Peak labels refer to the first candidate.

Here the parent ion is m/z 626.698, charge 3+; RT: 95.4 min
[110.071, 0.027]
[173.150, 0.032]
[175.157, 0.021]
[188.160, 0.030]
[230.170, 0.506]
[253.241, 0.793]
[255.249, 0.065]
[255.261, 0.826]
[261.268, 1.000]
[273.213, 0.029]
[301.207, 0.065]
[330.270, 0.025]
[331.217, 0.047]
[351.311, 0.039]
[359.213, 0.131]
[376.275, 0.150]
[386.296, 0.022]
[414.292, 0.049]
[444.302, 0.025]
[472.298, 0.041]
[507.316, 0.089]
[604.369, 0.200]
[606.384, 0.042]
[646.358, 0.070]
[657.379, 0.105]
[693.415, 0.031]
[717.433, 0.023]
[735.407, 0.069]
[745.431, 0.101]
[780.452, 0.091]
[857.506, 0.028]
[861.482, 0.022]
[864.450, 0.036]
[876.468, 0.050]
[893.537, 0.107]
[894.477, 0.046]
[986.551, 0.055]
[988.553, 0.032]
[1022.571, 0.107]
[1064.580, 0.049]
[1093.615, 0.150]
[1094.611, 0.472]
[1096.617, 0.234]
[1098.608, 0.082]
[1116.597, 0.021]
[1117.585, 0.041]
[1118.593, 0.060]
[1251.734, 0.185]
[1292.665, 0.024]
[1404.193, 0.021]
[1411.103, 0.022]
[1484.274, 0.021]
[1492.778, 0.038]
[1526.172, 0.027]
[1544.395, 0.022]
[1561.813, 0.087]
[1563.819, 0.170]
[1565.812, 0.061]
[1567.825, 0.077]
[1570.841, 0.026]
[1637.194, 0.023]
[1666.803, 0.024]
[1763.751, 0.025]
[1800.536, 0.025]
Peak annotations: [(376.275, "y(1)"), (507.316, "y(2)"), (604.369, "y(3)"), (735.407, "y(4)"), (864.450, "y(5)"), (301.207, "b(1)"), (414.292, "b(2)"), (657.379, "b(4)"), (273.213, "a(1)"), (386.296, "a(2)"), (230.170, "tag ion")]
Hits:
#1 [TMT6plex]-AIQDK[TMT6plex]EMPMK[TMT6plex] (prob. 0.90)
Molecular formula: C74[13C]12H147N16[15N]3O22S2; Calculated mass: 1877.0723 Da; Matched intensity: 18%; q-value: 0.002; Source protein: Tektin (MGAL_10B037938, A0A8B6HQ37); Residues whose order the peaks leave open: Q3-D4
Probable second peptide in the scan: [TMT6plex]-EISSVMK[TMT6plex]/2 at m/z 626.37, with b(2) 472.298, y(3) 606.384, b(4) 646.358, y(4) 693.415, b(5) 745.431, y(5) 780.452, b(6) 876.468, y(6) 893.537

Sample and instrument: The material is from Mytilus galloprovincialis. Experimental condition: run type: fraction series; material: gills; mixed conditions: control, solvent control (acetone) and TDCPP 10 µg/L at 7 and 28 days; extract: high pH reversed-phase peptide fraction; fraction: fraction 5. For digestion, trypsin was used. Analysis was carried out on LTQ Orbitrap Elite.